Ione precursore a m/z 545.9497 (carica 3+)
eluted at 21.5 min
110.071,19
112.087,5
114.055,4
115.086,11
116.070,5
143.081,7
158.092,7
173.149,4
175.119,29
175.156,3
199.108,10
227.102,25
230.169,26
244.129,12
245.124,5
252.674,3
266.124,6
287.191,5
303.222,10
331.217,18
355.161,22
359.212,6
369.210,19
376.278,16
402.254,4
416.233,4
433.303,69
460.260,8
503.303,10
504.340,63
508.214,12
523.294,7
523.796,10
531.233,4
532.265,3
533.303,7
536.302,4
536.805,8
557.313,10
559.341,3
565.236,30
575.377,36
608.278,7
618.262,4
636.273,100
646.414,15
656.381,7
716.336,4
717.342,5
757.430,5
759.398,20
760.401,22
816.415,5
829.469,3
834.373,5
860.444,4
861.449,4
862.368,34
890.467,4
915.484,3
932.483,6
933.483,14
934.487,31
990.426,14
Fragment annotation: 110.071 [imm(H)]; 114.055 [b1]; 115.086 [internal-AA-28]; 143.081 [internal-AA]; 199.108 [internal-PE-28]; 227.102 [internal-PE]; 230.169 [intact tag]; 252.674 [y3^2]; 266.124 [internal-QH]; 355.161 [internal-PEQ]; 376.278 [y1]; 433.303 [y2]; 504.340 [y3]; 508.214 [b4]; 531.233 [b10^2]; 536.302 [y9^2]; 565.236 [b5]; 575.377 [y4]; 608.278 [a6]; 618.262 [b6-18]; 636.273 [b6]; 646.414 [y5]; 757.430 [y6-17]; 834.373 [a8]; 862.368 [b8]; 990.426 [b9]
Candidate sequences: {"(ac)-AEQHGAPEQAAAGK(tmt)": 0.99}
Modified residues: acetylation on the N-terminus and a TMT 6/10/11-plex tag on K14; Precursor error: +3.5 ppm; Matched intensity: 62%; Cleavages seen: 10 of 13; Protein: Beta-crystallin B3 (Crybb3, Q9JJU9); Position in protein: 2-15; Organism: Mus musculus; Order taken from the database: E2-H4, P7-E8
Probably co-isolated: (tmt)-TPEVTASR, charge 2, m/z 545.31; its peaks: 175.119 [y1]; 533.303 [y5]; 557.313 [b3]; 656.381 [b4]; 759.398 [y7]

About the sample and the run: Material from Mus musculus was analysed. Conditions of this sample: strain: C57BL/6N; sex: male and female mixed in TMT set. Digestion of the proteins employed trypsin. Note that the data were acquired on Orbitrap Exploris 240 with HCD fragmentation.